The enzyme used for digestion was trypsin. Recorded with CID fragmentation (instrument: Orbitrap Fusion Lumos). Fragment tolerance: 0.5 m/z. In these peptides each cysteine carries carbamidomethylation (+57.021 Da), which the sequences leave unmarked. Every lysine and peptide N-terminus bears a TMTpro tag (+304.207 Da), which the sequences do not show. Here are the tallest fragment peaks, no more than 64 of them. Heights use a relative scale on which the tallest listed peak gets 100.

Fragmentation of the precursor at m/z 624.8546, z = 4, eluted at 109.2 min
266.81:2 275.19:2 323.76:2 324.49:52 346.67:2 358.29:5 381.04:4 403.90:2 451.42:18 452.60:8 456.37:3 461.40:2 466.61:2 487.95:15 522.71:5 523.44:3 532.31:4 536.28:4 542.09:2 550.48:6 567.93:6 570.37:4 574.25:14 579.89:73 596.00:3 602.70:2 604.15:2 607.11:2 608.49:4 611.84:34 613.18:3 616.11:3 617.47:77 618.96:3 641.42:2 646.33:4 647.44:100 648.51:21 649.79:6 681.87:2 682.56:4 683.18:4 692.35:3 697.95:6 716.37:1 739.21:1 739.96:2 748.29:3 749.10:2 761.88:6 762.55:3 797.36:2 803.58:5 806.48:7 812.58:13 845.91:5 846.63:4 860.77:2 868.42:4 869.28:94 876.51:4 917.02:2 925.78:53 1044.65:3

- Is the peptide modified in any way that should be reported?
  No reportable modification.

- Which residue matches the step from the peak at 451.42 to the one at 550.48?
  The spacing comes out at 99.06. That corresponds to valine (V), residue mass 99.07.

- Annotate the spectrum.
  324.49 y3++, 451.42 y1, 461.40 b2, 487.95 b7++, 532.31 b3, 550.48 y2, 567.93 b8++, 608.49 y8++, 647.44 y3, 648.51 y3 isotope, 692.35 b4, 697.95 b10++, 806.48 b5, 812.58 b12++, 869.28 b13++, 925.78 b14++

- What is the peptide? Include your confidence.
  GVACNPACFITQLLPVK (confidence 0.99)